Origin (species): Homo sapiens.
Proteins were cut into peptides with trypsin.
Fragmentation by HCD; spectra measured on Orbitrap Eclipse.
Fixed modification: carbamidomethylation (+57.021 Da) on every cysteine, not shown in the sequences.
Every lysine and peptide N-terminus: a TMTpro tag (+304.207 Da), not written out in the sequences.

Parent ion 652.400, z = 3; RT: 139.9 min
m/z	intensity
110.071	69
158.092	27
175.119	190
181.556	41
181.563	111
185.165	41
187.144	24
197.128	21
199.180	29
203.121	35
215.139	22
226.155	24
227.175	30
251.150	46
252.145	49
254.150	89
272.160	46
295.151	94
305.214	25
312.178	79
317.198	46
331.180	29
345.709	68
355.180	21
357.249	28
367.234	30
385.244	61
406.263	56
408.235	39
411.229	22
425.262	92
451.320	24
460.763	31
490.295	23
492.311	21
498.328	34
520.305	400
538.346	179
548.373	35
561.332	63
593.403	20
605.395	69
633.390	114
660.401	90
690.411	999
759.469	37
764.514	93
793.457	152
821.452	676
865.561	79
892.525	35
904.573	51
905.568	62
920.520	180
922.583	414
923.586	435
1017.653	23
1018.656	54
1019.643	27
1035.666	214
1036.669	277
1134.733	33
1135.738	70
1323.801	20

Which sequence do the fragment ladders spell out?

With a charge of 3+, the precursor at m/z 652.400 amounts to 1954.178 Da as a neutral molecule.

We read the y series from the C-terminus, starting from water plus a proton (19.018):
y1 175.119: +156.101 = R
y2 312.178: +137.059 = H
y3 425.262: +113.084 = L/I
y4 538.346: +113.084 = L/I
y6 764.514: +226.168 = possibly L/I + L/I
y7 865.561: +101.047 = T
y8 922.583: +57.022 = G
y9 1035.666: +113.083 = L/I
y10 1134.733: +99.067 = V
The gap from the last y ion to the whole peptide (MH+) is 820.45, which corresponds to unidentified residues

In the b series, reading runs from the N-terminus and begins at a proton (1.007):
b1 406.263: +405.256 = T with the terminal +304.21
b2 520.305: +114.042 = N
b3 633.390: +113.085 = L/I
b4 690.411: +57.021 = G
b5 821.452: +131.041 = M
b6 920.520: +99.068 = V

So far the sequence reads TNLGMVLGT[226.168 Da]LLHR, with masses in place of the unread parts. Leu and Ile weigh the same, so both are written L.

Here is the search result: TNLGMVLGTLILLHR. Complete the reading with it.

226.168 = LI (calculated 226.168)
Total: 1954.172 Da calculated, 1954.178 Da from the precursor.

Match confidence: 99%
Fragment ions: 690.41 is b4, 821.45 is b5, 923.59 is y8 M+1, 922.58 is y8, 520.31 is b2, 1036.67 is y9 M+1, 1035.67 is y9, 175.12 is y1, 920.52 is b6, 538.35 is y4, 793.46 is a5, 633.39 is b3, 295.15 is y2-NH3, 764.51 is y6, 425.26 is y3, 254.15 is internal LGT-H2O, 865.56 is y7, 312.18 is y2, 110.07 is H immonium, 605.40 is a3, 385.24 is internal LGTL, 406.26 is b1, 904.57 is y8-H2O, 251.15 is internal LH, 272.16 is internal LGT, 408.24 is y3-NH3, 892.53 is a6, 1134.73 is y10, 227.18 is internal LI, 199.18 is internal LI-CO, 158.09 is y1-NH3, 305.21 is tag ion, 187.14 is internal TL-CO, 1017.65 is y9-H2O, 215.14 is internal TL, 197.13 is internal TL-H2O, 492.31 is a2